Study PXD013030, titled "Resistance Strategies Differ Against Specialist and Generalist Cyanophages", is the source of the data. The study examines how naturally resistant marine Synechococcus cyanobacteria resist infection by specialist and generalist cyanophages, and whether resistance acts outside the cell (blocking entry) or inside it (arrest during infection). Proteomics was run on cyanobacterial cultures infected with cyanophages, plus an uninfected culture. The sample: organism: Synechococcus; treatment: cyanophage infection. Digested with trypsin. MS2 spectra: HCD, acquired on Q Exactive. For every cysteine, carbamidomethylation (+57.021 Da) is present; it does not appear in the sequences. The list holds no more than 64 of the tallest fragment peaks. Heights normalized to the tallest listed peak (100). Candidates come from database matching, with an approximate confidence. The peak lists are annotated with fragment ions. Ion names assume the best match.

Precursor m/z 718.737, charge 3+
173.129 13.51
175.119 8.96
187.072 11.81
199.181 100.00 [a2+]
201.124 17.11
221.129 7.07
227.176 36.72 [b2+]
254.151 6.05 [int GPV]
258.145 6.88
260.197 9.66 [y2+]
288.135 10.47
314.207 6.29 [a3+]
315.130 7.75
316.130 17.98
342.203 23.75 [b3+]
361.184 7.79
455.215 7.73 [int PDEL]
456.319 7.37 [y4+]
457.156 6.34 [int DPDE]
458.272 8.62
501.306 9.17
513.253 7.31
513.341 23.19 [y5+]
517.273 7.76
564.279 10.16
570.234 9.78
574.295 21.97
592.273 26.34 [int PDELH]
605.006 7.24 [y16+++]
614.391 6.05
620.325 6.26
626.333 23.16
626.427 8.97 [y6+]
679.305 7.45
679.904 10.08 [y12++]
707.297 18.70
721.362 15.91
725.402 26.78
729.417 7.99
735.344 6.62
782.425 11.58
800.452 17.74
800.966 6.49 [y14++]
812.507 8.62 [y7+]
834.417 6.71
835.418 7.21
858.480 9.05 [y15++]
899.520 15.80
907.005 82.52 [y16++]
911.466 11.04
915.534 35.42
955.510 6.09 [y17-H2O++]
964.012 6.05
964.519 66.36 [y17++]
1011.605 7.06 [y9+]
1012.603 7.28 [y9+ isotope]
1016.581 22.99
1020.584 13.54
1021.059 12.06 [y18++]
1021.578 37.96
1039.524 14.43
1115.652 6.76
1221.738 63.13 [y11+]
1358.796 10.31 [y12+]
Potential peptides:
  LLDPDELHPLAQWLGPVLK (prob. 0.99)
PTMs: none
Elemental formula: C102H160N24O27
Calculated monoisotopic mass: 2153.1885 Da
Share of listed intensity explained: 52%
Cleavages seen: 13 of 18
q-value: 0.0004
Residues the ladder does not order: E6-L7, P9-L10, A11-Q12, P16-V17, L18-K19